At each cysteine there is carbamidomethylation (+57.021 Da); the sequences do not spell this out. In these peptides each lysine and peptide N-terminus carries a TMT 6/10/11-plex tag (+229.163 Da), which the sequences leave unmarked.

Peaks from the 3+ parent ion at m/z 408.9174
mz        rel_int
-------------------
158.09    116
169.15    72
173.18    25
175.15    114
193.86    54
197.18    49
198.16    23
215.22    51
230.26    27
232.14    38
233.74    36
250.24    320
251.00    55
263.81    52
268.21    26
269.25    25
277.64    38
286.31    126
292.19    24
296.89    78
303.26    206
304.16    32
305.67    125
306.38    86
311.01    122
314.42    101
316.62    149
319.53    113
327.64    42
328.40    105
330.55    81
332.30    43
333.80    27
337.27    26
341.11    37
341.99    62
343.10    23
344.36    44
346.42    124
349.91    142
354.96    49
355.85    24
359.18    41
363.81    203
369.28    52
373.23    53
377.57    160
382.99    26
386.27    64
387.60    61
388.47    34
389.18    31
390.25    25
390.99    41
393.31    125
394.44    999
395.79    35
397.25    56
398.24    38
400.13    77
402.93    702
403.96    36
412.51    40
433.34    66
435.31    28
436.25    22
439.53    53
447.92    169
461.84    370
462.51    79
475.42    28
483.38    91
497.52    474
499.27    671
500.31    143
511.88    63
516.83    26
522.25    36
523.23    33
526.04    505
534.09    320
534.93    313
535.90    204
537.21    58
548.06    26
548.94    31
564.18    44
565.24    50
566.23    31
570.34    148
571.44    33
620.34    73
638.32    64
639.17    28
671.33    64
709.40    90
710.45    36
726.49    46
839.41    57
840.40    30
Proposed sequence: RPATAPVAGR
Match confidence: 99%
Mods: only the fixed ones; Calculated mass: 1223.7301 Da; Error: +0.2 ppm; Backbone bonds with an ion: 8 of 9; Species: Paratrimastix pyriformis; Precursor neutral mass: 1223.730 Da; Residues the ladder does not order: P6-V7
Peaks accounted for: {"p-H2O+++": 402.93, "y5": 499.27, "b9++": 526.04, "b8++": 497.52, "b7++": 461.84, "y5++": 250.24, "y3": 303.26, "b5++": 363.81, "y6": 570.34, "y5 isotope": 500.31, "y1-NH3": 158.09, "y1": 175.15, "b4++": 328.40, "b2": 483.38, "b1": 386.27, "y7": 671.33, "y9": 839.41, "b5": 726.49, "y2": 232.14, "y6 isotope": 571.44, "y9 isotope": 840.40}

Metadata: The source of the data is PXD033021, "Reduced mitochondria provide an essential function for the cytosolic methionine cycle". Organism of origin: Paratrimastix pyriformis. Experimental condition: material: cells; tmt channels: differential centrifugation subcellular fractions (LOPIT). The protease used was trypsin. Fragmentation: CID; instrument: Orbitrap Fusion. Expect fragment mass errors of up to 0.5 m/z.